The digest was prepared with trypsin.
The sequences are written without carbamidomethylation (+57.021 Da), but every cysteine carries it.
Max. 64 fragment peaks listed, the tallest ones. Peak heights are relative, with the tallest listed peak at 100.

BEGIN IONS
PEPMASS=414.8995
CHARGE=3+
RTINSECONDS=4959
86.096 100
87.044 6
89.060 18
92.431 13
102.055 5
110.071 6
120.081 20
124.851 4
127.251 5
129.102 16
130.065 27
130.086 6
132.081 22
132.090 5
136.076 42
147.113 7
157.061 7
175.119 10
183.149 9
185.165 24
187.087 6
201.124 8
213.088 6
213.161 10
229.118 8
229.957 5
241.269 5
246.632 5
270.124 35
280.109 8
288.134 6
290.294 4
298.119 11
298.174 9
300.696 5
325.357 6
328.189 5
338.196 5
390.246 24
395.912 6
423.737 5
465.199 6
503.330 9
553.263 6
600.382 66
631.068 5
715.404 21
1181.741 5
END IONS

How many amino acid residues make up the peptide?
Peptide length = 10 residues.

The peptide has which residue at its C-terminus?
Arginine, written R.

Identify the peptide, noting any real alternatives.
EWVLDPLSKR
Estimated confidence: secure, 99%

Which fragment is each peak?
86.096  imm. L/I
102.055  a1
175.119  y1
288.134  a2
298.119  b2-H2O
298.174  PLS internal
300.696  y5^2
328.189  VLD internal
390.246  y3
503.330  y4
600.382  y5
715.404  y6

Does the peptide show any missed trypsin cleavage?
1, C-terminal to K9.